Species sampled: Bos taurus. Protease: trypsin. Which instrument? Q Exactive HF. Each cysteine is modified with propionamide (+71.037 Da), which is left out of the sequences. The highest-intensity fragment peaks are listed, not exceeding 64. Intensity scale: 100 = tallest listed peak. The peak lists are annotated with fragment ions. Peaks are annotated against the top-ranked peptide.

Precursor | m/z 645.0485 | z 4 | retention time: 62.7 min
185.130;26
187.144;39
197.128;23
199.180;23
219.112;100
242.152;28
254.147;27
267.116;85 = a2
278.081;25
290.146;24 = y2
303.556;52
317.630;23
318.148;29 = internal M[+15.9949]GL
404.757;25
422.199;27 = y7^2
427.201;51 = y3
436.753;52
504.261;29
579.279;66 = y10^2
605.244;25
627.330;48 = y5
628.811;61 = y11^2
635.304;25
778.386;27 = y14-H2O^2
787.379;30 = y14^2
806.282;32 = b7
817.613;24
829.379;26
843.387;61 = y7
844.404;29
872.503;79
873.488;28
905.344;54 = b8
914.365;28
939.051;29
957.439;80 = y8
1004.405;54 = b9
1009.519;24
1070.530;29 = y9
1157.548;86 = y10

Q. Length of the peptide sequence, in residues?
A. 23 residues.

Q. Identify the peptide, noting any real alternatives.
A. YMN[+0.9840]GHSDVVM[+15.9949]GLVSLNSESLHDR, fairly high